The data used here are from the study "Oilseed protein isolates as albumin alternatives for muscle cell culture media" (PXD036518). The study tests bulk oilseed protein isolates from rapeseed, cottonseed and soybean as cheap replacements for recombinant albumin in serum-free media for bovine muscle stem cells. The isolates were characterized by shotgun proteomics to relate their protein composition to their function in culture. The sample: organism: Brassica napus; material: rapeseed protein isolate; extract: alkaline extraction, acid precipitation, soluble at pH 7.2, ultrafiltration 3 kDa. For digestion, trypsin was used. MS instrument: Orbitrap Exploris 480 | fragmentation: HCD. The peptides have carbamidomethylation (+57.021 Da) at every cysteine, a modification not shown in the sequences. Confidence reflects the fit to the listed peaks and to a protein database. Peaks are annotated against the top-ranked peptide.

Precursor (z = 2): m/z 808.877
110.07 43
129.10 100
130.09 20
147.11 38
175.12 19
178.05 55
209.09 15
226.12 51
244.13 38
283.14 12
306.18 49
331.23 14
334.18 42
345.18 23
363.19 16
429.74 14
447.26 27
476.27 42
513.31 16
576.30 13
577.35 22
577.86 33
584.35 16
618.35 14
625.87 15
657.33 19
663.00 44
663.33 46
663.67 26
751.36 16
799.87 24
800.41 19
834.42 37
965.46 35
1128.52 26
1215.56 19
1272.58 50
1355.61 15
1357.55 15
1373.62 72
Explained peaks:
147.11  y1 +K
331.23  y3 +AI
618.35  y6 +TGE
834.42  y8 +SE
965.46  y9 +M
1128.52  y10 +Y
1215.56  y11 +S
1272.58  y12 +G
1373.62  y13 +T
751.36  y14^2+ +K
244.13  b2 +DK
345.18  b3 +T
1357.55  b13
129.10  y1-18
130.09  y1-17
1355.61  y13-18
226.12  b2-18
799.87  parent-18^2+
Best match: DKTGSYMSETGEAIK
How sure: 0.99
Modifications: none
Calculated monoisotopic mass: 1615.7400 Da
Backbone bonds with an ion: 11 of 14
Observed mass: 1615.739 Da